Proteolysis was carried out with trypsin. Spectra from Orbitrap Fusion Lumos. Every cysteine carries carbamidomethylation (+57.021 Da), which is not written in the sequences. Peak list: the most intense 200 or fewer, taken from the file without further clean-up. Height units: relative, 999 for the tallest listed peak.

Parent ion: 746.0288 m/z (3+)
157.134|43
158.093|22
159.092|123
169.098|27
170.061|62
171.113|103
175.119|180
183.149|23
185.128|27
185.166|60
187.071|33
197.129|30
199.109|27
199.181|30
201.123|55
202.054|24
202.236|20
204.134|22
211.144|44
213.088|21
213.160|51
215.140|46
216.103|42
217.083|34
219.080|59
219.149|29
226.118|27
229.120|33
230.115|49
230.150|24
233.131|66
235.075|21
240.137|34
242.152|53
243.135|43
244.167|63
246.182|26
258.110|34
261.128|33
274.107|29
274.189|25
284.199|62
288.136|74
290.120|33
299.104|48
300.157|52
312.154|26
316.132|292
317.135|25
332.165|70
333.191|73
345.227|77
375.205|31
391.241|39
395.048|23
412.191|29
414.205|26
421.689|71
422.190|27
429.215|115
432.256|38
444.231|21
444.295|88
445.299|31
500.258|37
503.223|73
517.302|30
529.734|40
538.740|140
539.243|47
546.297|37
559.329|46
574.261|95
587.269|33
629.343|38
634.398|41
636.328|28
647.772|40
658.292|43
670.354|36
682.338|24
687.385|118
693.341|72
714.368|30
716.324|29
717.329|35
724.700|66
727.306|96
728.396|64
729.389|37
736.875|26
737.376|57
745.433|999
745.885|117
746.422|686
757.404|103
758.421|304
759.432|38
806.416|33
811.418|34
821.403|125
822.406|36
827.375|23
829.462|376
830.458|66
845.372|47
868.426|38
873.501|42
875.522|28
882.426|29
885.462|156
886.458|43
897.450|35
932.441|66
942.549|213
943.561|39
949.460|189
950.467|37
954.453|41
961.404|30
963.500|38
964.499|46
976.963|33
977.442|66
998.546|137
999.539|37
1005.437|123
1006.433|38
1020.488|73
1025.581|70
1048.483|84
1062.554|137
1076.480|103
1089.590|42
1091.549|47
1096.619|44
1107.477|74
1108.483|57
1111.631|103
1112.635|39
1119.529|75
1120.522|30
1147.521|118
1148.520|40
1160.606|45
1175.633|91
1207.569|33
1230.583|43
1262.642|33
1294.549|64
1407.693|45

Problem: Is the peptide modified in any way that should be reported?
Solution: Yes. To report: oxidation on M12.

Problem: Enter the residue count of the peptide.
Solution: The peptide is 21 residues long.

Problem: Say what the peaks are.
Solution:
175.119 y1 +R
274.189 y2 +V
345.227 y3 +A
444.295 y4 +V
559.329 y5 +D
687.385 y6 +Q
758.421 y7 +A
829.462 y8 +A
942.549 y9 +L
1089.590 y10 +M[Oxidation]
1160.606 y11 +A
187.071 b2 +AD
658.292 b6
421.689 b8 2+ +SP
1005.437 b9 +Y
503.223 b9 2+
1076.480 b10 +A
538.740 b10 2+
1147.521 b11 +A
574.261 b11 2+
1294.549 b12 +M[Oxidation]
647.772 b12 2+
158.093 y1-NH3
670.354 y6-NH3
1025.581 y10-CH4SO
1096.619 y11-CH4SO
737.376 y14-H2O 2+
727.306 b7-H2O
529.734 b10-H2O 2+
977.442 a9
1048.483 a10
724.700 prec-CH4SO 3+
290.120 internal AAM[Oxidation]
332.165 internal PYA
414.205 internal AQDV
422.190 b8 2+ isotope
445.299 y4 isotope
539.243 b10 2+ isotope
830.458 y8 isotope
1006.433 b9 isotope
1148.520 b11 isotope

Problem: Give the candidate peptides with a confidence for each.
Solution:
#1 ADRDEASPYAAM[Oxidation]LAAQDVAVR: 0.99

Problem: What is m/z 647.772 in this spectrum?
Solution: At m/z 647.772: b12 2+, corresponding to the first 12 residues (ADRDEASPYAAM), charge 2+.

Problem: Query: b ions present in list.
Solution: b2, b6, b8, b9, b10, b11 and b12.